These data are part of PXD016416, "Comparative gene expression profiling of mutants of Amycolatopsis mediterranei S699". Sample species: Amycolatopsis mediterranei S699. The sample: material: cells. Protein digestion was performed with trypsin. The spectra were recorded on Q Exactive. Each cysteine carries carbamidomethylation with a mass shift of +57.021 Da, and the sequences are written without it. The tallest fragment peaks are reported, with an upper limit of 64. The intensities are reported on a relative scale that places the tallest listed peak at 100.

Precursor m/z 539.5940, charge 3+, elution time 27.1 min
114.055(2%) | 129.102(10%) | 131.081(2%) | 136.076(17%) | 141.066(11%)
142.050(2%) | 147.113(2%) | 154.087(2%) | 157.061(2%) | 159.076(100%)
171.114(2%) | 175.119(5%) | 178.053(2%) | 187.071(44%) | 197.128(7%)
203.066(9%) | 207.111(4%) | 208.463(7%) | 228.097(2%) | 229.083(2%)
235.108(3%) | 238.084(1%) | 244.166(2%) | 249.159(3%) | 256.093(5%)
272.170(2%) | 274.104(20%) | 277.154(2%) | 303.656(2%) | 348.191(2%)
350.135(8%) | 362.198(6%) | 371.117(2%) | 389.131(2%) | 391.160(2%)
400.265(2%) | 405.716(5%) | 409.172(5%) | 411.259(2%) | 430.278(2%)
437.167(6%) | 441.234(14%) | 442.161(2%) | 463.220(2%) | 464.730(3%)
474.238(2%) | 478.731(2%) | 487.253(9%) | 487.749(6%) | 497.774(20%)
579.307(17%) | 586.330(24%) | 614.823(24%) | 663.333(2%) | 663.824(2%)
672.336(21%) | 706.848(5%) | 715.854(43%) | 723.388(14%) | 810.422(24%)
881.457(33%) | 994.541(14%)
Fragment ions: 159.076 [a(2)]; 187.071 [b(2)]; 715.854 [y(13)++]; 881.457 [y(8)]; 614.823 [y(11)++]; 810.422 [y(7)]; 586.330 [y(5)]; 672.336 [y(12)++]; 274.104 [b(3)]; 497.774 [y(9)++]; 579.307 [y(10)++]; 136.076 [Y immonium]; 723.388 [y(6)]; 441.234 [y(8)++]; 994.541 [y(9)]; 129.102 [y(1)-H2O]; 203.066 [internal SD]; 350.135 [internal DAY]; 437.167 [internal SDAY]; 362.198 [y(6)++]; 256.093 [b(3)-H2O]; 405.716 [y(7)++]; 706.848 [y(13)-H2O++]; 207.111 [internal AY-CO]; 235.108 [internal AY]; 249.159 [internal YL-CO]; 348.191 [internal AYL]; 244.166 [y(2)]; 400.265 [y(3)]; 663.333 [y(12)-H2O++]; 147.113 [y(1)]; 663.824 [y(12)-NH3++]; 277.154 [internal YL]; 463.220 [internal DAYL]; 442.161 [b(5)-H2O]; 371.117 [b(4)-H2O]; 389.131 [b(4)]
Best match: DASDAYLASHGERPK 99%
PTMs: none
Calculated monoisotopic mass: 1615.7590 Da
Intensity explained: 86%
Bonds covered: 12 of 14
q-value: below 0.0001
Protein's organism: Amycolatopsis mediterranei
Precursor neutral mass: 1615.760 Da
Residues whose order the peaks leave open: D1-A2, G11-E12